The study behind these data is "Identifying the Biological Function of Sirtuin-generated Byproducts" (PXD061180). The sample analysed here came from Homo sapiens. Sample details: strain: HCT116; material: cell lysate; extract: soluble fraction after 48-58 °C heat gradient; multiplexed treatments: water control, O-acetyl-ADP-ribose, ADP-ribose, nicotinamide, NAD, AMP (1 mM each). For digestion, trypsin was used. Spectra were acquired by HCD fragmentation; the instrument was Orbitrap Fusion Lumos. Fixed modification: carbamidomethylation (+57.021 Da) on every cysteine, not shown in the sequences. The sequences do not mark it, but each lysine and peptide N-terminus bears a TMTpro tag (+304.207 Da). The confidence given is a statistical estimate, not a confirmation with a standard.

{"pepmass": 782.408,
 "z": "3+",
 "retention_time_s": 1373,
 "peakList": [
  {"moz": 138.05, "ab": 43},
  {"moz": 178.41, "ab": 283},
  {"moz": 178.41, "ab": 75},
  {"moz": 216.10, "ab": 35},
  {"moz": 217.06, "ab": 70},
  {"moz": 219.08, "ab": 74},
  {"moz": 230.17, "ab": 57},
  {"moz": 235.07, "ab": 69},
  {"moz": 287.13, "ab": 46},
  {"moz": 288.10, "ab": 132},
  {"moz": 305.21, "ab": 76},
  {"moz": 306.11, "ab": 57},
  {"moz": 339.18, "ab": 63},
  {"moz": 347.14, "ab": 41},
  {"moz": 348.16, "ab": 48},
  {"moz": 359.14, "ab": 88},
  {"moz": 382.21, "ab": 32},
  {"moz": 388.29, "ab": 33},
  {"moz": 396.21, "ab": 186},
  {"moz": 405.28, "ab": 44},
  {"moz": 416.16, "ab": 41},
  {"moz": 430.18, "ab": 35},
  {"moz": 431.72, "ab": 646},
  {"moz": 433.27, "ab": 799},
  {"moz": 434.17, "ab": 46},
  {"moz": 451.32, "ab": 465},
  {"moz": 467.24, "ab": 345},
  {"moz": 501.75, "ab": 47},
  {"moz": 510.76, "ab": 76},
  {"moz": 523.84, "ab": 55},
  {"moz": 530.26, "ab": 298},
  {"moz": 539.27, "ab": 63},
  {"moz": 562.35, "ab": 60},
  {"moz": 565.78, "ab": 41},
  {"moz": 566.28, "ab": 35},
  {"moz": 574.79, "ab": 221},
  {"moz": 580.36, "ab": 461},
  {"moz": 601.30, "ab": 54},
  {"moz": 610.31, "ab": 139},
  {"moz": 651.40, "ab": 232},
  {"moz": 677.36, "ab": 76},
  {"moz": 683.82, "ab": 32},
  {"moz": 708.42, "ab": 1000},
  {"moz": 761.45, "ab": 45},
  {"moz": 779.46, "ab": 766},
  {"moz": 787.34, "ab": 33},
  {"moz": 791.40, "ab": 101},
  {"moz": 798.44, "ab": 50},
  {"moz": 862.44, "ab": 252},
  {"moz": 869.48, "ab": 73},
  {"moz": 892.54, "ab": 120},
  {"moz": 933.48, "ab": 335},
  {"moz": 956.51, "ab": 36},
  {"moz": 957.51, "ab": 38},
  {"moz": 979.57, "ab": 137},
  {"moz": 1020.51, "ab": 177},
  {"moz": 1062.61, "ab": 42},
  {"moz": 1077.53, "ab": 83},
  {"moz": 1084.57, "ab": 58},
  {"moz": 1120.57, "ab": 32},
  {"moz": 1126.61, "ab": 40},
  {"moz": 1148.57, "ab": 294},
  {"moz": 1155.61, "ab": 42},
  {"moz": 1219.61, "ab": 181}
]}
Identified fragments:
451.32 → y1
580.36 → y2
651.40 → y3
708.42 → y4
779.46 → y5
892.54 → y6
979.57 → y7
1126.61 → y8
433.27 → b1
677.36 → b3
791.40 → b4
862.44 → b5
933.48 → b6
1020.51 → b7
1077.53 → b8
1148.57 → b9
1219.61 → b10
562.35 → y2-H2O
761.45 → y5-H2O
1062.61 → y8-CH4SO
798.44 → b5-CH4SO
869.48 → b6-CH4SO
956.51 → b7-CH4SO
1084.57 → b9-CH4SO
1155.61 → b10-CH4SO
405.28 → a1
1120.57 → a9
216.10 → ASG internal
217.06 → M(ox)S-H2O internal
219.08 → AM(ox) internal
235.07 → M(ox)S internal
287.13 → AASG internal
288.10 → AM(ox)S-H2O internal
306.11 → AM(ox)S internal
347.14 → GAAM(ox) internal
348.16 → M(ox)SL internal
359.14 → PM(ox)N internal
430.18 → PM(ox)NA internal
305.21 → tag ion
957.51 → b7-CH4SO isotope
Proposed peptide: QPM(ox)NAASGAAM(ox)SLAGAEK
Confidence: secure
Also possible: none in contention
Species: Homo sapiens
Neutral mass: 2344.202 Da